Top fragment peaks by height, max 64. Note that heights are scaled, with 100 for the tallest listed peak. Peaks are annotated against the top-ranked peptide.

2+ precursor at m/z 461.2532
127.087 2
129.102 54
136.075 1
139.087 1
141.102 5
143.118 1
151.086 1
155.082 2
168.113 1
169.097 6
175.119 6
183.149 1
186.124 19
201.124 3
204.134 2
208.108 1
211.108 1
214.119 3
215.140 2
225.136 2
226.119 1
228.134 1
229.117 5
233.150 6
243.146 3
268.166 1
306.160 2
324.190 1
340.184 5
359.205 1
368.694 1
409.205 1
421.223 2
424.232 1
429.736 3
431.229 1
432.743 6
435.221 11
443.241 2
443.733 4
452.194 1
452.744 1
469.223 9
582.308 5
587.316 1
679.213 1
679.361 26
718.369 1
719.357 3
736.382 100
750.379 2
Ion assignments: 175.119 -> y1 +R, 306.160 -> y2 +M, 469.223 -> y3 +Y, 582.308 -> y4 +I, 679.361 -> y5 +P, 340.184 -> y5^2+, 736.382 -> y6 +G, 368.694 -> y6^2+, 432.743 -> y7^2+ +K, 186.124 -> b2 +GK, 243.146 -> b3 +G, 452.194 -> y3-17, 719.357 -> y6-17, 424.232 -> y7-17^2+, 168.113 -> b2-18, 169.097 -> b2-17, 225.136 -> b3-18, 226.119 -> b3-17, 452.744 -> p-17^2+, 127.087 -> GP-28 internal, 155.082 -> GP internal, 268.166 -> GPI internal, 431.229 -> GPIY internal, 136.075 -> immonium Y
Best match: GKGPIYMR, 99%
Mods: none | Mass error: +1.8 ppm | Share of listed intensity explained: 64% | Cleavages seen: 7 of 7 | Neutral mass: 920.492 Da | Residues whose order the peaks leave open: none

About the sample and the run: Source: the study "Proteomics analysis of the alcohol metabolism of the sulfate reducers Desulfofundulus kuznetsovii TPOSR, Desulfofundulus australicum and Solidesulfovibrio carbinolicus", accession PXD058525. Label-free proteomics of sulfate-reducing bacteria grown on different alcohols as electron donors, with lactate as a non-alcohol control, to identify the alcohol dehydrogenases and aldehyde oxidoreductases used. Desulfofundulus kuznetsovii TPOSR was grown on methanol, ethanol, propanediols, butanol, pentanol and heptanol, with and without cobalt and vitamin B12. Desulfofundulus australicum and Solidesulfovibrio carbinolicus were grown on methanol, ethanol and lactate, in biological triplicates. Sample conditions: organism: Desulfofundulus kuznetsovii; strain: TPOSR; material: cells; genotype: wild type; treatment: electron donor: butanol; dose: 5 mM; medium: sulfate basal medium with cobalt and vitamin B12; time: mid-exponential phase; setting: 55 °C. Proteolysis was carried out with trypsin. The fragmentation method was HCD, and the measurements were made on Orbitrap Exploris 480.